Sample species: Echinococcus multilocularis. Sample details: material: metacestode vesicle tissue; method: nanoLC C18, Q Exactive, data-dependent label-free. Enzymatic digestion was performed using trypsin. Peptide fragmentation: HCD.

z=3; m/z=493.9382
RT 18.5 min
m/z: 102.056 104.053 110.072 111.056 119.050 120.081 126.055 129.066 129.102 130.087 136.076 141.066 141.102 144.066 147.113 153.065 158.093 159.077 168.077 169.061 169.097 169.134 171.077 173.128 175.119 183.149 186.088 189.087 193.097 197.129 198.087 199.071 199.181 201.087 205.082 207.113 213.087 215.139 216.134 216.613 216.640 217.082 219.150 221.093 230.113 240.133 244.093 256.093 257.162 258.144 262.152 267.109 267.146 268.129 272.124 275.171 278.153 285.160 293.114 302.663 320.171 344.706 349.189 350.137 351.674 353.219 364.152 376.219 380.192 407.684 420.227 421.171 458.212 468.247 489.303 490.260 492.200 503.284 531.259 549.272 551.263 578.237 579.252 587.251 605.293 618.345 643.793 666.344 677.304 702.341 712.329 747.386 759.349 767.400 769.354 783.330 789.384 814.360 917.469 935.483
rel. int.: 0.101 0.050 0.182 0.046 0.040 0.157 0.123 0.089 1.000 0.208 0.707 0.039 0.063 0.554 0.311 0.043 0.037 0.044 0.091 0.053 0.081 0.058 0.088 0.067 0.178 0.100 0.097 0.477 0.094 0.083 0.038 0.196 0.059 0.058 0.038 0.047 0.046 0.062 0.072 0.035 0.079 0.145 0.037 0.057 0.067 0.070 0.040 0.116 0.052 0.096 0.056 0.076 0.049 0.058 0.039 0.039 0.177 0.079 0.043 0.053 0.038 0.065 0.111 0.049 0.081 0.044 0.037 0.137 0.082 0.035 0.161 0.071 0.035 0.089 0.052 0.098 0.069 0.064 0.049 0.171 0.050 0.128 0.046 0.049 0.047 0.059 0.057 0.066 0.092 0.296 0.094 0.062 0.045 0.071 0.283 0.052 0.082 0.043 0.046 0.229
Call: KIKEAYEEITQK, very high, 99%
Calculated monoisotopic mass: 1478.7981 Da; Error: -3.6 ppm; Share of listed intensity explained: 26%; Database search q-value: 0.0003; Taxon: Echinococcus multilocularis
Matched peaks:
m/z 129.102: y1-H2O
m/z 136.076: imm Y
m/z 147.113: y1
m/z 130.087: y1-NH3
m/z 376.219: y3
m/z 102.056: imm E
m/z 258.144: y2-NH3
m/z 747.386: y6
m/z 618.345: y5
m/z 257.162: y2-H2O
m/z 489.303: y4
m/z 275.171: y2
Probably co-isolated: DTGYEAAMK (2+), giving b2 217.082, y2 278.153, y3 349.189, y4 420.227, y5 549.272, y6 712.329, y7 769.354